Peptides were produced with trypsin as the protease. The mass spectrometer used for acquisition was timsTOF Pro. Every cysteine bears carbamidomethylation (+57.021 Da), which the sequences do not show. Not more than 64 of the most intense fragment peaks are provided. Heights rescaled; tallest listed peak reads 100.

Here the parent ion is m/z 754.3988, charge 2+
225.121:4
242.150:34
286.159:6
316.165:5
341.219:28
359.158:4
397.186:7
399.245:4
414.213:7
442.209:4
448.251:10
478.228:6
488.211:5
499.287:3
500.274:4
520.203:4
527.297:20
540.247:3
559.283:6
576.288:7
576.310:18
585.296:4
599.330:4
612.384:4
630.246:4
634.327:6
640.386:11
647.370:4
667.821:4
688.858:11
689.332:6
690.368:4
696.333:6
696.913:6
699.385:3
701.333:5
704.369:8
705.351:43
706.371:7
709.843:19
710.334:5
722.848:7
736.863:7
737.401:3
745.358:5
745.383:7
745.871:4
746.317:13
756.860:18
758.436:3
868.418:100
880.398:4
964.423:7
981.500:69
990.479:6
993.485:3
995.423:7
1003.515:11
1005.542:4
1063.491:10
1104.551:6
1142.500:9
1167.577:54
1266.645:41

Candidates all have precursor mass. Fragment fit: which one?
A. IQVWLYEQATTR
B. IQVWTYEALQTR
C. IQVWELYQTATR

Answer A: IQVWLYEQATTR.

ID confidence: 0.99
Peak labels:
b(2)-NH3 225.121
b(2) 242.150
b(3) 341.219
int QVW 414.213
y(4) 448.251
b(4) 527.297
y(5)-NH3 559.283
y(5) 576.310
a(5) 612.384
b(5) 640.386
y(11)-H2O(2+) 688.858
y(6) 705.351
y(7) 868.418
y(8) 981.500
y(9) 1167.577
y(10) 1266.645